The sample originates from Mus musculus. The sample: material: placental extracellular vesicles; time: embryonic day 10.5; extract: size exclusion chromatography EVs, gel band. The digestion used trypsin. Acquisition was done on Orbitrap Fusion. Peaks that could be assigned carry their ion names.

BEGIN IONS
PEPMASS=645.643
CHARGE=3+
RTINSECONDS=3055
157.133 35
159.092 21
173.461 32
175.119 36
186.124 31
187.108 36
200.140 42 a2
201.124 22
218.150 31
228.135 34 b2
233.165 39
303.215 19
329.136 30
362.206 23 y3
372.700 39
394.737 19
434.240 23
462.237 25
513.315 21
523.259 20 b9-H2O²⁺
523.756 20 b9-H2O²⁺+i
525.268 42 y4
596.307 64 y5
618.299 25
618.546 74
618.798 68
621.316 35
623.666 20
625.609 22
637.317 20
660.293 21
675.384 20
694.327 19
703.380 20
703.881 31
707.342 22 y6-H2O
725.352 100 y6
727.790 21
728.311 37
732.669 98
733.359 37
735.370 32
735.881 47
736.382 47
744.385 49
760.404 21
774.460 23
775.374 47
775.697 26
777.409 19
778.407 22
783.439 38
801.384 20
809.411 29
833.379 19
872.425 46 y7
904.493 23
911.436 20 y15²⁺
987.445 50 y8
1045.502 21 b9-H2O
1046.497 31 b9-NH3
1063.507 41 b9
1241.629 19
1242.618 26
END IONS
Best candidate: LNDKVYSQDFEAYNTK
ID confidence: 0.99
Explained intensity: 27% | Source protein: Apolipoprotein B-100 (Apob, E9Q414) | Measured neutral mass: 1933.907 Da | Residues the ladder does not order: D3-Q8, N14-K16